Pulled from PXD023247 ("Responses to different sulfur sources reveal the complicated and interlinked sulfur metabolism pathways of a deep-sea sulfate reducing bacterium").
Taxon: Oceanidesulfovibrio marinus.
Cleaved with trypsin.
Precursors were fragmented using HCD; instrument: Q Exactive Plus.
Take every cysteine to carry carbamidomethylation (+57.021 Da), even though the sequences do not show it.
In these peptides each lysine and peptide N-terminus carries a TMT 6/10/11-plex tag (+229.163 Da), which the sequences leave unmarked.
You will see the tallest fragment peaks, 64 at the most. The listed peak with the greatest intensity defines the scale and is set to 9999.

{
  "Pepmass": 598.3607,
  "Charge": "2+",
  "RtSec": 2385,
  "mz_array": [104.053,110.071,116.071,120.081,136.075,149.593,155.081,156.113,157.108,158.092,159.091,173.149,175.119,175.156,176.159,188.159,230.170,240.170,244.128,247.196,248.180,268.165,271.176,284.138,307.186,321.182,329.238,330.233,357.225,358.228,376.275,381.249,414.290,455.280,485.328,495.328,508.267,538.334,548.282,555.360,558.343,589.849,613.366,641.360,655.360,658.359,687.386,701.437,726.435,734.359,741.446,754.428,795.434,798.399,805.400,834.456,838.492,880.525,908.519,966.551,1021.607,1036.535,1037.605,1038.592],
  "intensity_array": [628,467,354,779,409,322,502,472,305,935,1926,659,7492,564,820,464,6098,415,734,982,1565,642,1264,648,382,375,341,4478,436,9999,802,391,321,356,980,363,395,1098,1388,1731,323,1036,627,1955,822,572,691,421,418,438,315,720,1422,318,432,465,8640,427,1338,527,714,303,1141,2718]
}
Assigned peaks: 155.081 -> int PG, 157.108 -> y1-H2O, 158.092 -> y1-NH3, 159.091 -> imm(W), 175.119 -> y1, 230.170 -> whole tag, 268.165 -> int PGI, 271.176 -> y2-NH3, 284.138 -> int PW, 330.233 -> a1, 358.228 -> b1, 381.249 -> int PGIL, 455.280 -> b2, 538.334 -> y5-NH3, 555.360 -> y5, 589.849 -> p-NH3^2+, 613.366 -> a3, 641.360 -> b3, 741.446 -> y6, 795.434 -> b5, 838.492 -> y7, 880.525 -> a6, 908.519 -> b6, 1021.607 -> b7
Potential peptides:
1) QPWPGILR: 99%
Mods: only the fixed ones; Chemical formula: C54[13C]4H91N14[15N]O12; Calculated monoisotopic mass: 1194.7076 Da; Protein's organism: Oceanidesulfovibrio marinus; Residues whose order the peaks leave open: P4-G5
Probable second peptide in the scan: SLQEFWR (2+, m/z 597.83): 508.267 -> y3, 558.343 -> b3, 687.386 -> b4, 834.456 -> b5